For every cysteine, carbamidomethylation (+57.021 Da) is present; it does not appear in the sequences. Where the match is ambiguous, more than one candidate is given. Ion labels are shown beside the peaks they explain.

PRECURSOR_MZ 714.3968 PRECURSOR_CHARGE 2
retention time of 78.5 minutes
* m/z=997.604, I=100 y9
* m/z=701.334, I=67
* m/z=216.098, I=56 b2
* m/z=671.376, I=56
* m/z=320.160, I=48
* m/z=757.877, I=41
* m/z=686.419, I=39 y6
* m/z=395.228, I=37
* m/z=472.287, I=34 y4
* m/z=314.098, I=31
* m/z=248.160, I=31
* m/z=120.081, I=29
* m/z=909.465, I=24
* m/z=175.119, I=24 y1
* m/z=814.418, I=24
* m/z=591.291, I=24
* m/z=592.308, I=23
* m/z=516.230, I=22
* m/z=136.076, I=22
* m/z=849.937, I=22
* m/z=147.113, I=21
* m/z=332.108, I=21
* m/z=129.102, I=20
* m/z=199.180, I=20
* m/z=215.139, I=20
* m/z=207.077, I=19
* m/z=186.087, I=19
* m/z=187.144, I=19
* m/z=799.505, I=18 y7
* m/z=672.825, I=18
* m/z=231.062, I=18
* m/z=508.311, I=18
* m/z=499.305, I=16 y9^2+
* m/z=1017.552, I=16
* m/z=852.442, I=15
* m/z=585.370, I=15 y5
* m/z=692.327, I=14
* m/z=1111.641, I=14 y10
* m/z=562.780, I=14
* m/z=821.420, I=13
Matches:
- TNTNPTITLPSLR (0.99)
Precursor mass error: +0.7 ppm | Share of listed intensity explained: 29% | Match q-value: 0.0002 | Protein match: Zinc finger, MYND-type (A0A0F7SFT9) | Observed mass: 1426.779 Da
Likely interfering peptide: DDTLALIGYGSQGHGQGLNAR (3+), giving 231.062 = b2 | 332.108 = b3 | 516.230 = b5 | 852.442 = y8 | 909.465 = y9

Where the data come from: This sample is of Phaffia rhodozyma origin. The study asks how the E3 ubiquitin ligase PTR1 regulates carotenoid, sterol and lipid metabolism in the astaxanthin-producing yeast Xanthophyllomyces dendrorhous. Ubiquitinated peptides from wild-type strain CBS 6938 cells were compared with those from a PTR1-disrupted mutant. Conditions of this sample: strain: CBS 6938; genotype: wild type; material: cells; time: 12 h culture; extract: K-ε-GG ubiquitin remnant peptide enrichment. The digesting enzyme was trypsin. Peptides were fragmented with HCD and the spectra were recorded on Q Exactive HF-X.